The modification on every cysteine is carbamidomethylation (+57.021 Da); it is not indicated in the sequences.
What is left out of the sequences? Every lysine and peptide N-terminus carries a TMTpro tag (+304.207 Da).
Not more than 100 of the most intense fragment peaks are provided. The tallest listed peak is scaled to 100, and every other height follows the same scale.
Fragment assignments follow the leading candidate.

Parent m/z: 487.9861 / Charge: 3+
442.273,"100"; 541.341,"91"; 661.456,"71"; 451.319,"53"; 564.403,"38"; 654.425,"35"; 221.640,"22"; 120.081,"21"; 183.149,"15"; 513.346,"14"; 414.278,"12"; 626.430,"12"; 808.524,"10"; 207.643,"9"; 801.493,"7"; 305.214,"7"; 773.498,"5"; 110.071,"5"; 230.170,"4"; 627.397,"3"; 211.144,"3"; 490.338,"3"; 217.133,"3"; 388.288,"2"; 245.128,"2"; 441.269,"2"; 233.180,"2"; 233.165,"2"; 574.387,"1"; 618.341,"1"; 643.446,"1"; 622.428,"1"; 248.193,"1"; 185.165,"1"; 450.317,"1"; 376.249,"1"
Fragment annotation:
m/z 451.32: y(1)
m/z 564.40: y(2)
m/z 661.46: y(3)
m/z 808.52: y(4)
m/z 442.27: b(1)
m/z 221.64: b(1)^2+
m/z 541.34: b(2)
m/z 654.43: b(3)
m/z 801.49: b(4)
m/z 643.45: y(3)-H2O
m/z 414.28: a(1)
m/z 513.35: a(2)
m/z 626.43: a(3)
m/z 773.50: a(4)
m/z 183.15: int(PL-CO)
m/z 211.14: int(PL)
m/z 217.13: int(FP-CO)
m/z 245.13: int(FP)
m/z 110.07: imm(H)
m/z 120.08: imm(F)
m/z 305.21: tag ion
Proposed sequence: HVLFPLK
Posterior probability: 0.99
Mods: only the fixed ones; Elemental formula: C59[13C]14H118N12[15N]4O14; Monoisotopic mass: 1460.9365 Da; Cleavages seen: 6 of 6; Organism: Rattus norvegicus; Measured neutral mass: 1460.936 Da; Stretches of unproven order: none

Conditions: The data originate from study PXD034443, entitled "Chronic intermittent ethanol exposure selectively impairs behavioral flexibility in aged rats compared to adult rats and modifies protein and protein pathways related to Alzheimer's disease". Organism of origin: Rattus norvegicus. Recorded for this sample: material: hippocampus; time: young adult (8 weeks old at start); tmt mix: ethanol gavage and water gavage rats; fraction: 24. Proteins were cut into peptides with trypsin. Spectrometer: Q Exactive HF.